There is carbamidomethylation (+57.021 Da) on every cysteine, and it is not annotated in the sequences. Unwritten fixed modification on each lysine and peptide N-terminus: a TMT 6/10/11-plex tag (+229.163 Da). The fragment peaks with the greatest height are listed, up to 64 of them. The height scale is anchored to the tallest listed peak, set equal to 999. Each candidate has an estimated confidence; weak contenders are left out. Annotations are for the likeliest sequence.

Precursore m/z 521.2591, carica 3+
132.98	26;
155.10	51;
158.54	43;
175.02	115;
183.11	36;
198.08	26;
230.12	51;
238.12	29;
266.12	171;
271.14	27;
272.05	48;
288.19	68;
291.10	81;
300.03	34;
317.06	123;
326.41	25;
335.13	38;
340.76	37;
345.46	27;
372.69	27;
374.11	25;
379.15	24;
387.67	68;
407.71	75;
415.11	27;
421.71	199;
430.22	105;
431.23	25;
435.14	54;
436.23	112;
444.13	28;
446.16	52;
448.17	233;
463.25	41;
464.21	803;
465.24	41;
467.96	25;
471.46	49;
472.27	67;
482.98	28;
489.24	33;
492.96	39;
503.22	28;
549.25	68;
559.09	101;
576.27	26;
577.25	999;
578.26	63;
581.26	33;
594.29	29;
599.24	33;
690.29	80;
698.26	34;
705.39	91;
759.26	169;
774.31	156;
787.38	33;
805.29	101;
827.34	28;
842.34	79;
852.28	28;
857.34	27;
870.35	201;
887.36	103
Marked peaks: 175.02 y1 +R | 288.19 y2 +L | 448.17 y3 +C | 577.25 y4 +E | 690.29 y5 +L | 857.34 y6 +S[Phospho] | 317.06 b1 +S | 464.21 b2 +F | 705.39 b4 +LQ | 271.14 y2-NH3 | 430.22 y3-H2O | 759.26 y6-H3PO4 | 887.36 y7-H3PO4 | 446.16 b2-H2O | 774.31 b5-H3PO4 | 387.67 b5-H3PO4++ | 436.23 a2 | 465.24 b2 isotope | 578.26 y4 isotope
Top candidate: SFLQS[Phospho]LECLR, 0.99
Formula: C62[13C]4H110N16[15N]O22PS
Theoretical neutral mass: 1560.7574 Da
Explained intensity: 60%
Backbone bonds with an ion: 8 of 9
Protein: Uncharacterized protein C11orf96 (C11orf96, Q7Z7L8)
Location: 82-91
Species: Homo sapiens
Neutral mass: 1560.755 Da

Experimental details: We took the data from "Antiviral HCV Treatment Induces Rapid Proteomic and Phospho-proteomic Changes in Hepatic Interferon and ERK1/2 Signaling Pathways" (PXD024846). Species: Homo sapiens. Experimental condition: material: liver biopsy; clinical group: chronic hepatitis C virus infection; treatment: before and after direct-acting antiviral therapy mixed in TMT plex. Spectra from Orbitrap Fusion. The fragment scans are low resolution (about ±0.5 m/z).